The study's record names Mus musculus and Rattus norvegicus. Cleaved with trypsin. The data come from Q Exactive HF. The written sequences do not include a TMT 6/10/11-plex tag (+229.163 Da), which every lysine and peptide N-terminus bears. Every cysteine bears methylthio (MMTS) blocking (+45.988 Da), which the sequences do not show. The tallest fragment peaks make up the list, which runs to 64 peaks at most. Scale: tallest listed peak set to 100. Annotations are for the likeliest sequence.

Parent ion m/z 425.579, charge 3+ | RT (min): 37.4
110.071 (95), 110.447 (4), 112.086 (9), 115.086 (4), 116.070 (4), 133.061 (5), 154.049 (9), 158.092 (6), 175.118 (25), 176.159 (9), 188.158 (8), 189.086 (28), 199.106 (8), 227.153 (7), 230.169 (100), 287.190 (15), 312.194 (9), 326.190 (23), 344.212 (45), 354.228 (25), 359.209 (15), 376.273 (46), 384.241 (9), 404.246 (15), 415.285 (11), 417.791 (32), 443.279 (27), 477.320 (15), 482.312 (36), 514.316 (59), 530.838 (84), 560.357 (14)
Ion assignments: 230.169 (tag ion); 110.071 (imm(H)); 514.316 (b3); 376.273 (y1); 344.212 (b1); 443.279 (b2); 326.190 (b4^2); 477.320 (y2); 404.246 (p-CH4SO^3); 560.357 (y3-CH4SO); 415.285 (a2)
Proposed peptide: NVAHM(ox)TK
Posterior probability: 0.99
Modified residues: oxidation on M5
Bond coverage: 6 of 6
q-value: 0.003
Measured neutral mass: 1273.715 Da
Order not shown by the fragments: none